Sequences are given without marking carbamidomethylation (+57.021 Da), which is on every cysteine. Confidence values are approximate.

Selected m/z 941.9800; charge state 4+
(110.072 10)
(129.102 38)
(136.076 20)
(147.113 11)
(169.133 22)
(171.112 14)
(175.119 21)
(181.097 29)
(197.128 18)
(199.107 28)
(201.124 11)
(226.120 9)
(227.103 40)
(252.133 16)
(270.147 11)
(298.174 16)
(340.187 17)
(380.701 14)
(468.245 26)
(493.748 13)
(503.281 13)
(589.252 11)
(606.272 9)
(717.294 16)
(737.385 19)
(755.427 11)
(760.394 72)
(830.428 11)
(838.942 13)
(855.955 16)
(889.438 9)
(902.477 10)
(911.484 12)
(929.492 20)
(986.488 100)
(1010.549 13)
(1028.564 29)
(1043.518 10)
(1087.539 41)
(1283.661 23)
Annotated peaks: 169.133 -> int VP-CO | 171.112 -> int TP-CO | 175.119 -> y1 | 181.097 -> int TP-H2O | 197.128 -> int VP | 199.107 -> int TP | 201.124 -> int TV | 226.120 -> int QP | 227.103 -> int PE | 252.133 -> int PTA-H2O | 270.147 -> int PTA | 298.174 -> int VPT | 340.187 -> int PEL | 380.701 -> y7++ | 468.245 -> int PELQ | 493.748 -> y9++ | 503.281 -> b5 | 760.394 -> y7 | 830.428 -> b8 | 889.438 -> y8 | 911.484 -> b9-H2O | 929.492 -> b9 | 986.488 -> y9 | 1010.549 -> b10-H2O | 1028.564 -> b10 | 1087.539 -> y10 | 1283.661 -> y12
Candidate: SSVKTPETVVPTAPELQPSTSTDQPVTPEPTSQATR with an M+1 precursor
How sure: probable
Calculated mass: 3762.8800 Da
Share of listed intensity explained: 77%
Source protein: Mediator of DNA damage checkpoint protein 1 (MDC1, Q14676)
Taxon: Homo sapiens

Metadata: The sample was obtained from Homo sapiens. Conditions of this sample: material: peripheral blood mononuclear cells; treatment: inflammatory stimulation; extract: nuclear proteins; method: Q Exactive LC-MS/MS. For digestion, trypsin was used. Ion dissociation was performed by HCD.